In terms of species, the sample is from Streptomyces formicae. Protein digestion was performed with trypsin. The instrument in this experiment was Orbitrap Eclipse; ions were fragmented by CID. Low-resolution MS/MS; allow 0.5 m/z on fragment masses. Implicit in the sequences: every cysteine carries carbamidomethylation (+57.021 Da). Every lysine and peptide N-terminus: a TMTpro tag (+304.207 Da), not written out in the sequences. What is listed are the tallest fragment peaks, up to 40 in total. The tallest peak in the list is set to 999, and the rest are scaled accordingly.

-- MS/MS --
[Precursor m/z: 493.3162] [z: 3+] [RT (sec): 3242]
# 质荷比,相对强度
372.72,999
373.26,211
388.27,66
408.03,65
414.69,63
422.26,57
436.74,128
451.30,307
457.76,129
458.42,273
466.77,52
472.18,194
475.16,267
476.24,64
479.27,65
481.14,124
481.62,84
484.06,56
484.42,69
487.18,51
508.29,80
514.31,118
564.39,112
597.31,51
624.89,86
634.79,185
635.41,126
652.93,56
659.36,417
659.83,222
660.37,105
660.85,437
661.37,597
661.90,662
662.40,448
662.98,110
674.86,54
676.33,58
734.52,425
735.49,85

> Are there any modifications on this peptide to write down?
None.

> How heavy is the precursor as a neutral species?
Applying (m/z − 1.00728) × 3 yields 1476.927 Da.

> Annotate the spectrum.
451.30 = y1 +K, 564.39 = y2 +L, 635.41 = y3 +A, 734.52 = y4 +V, 372.72 = b4++, 422.26 = b5++ +V, 457.76 = b6++ +A, 514.31 = b7++ or b2-H2O, 735.49 = y4 M+1

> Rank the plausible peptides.
RAPDVALK (confidence 99%)

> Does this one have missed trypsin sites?
Yes: after R1 (1 in all).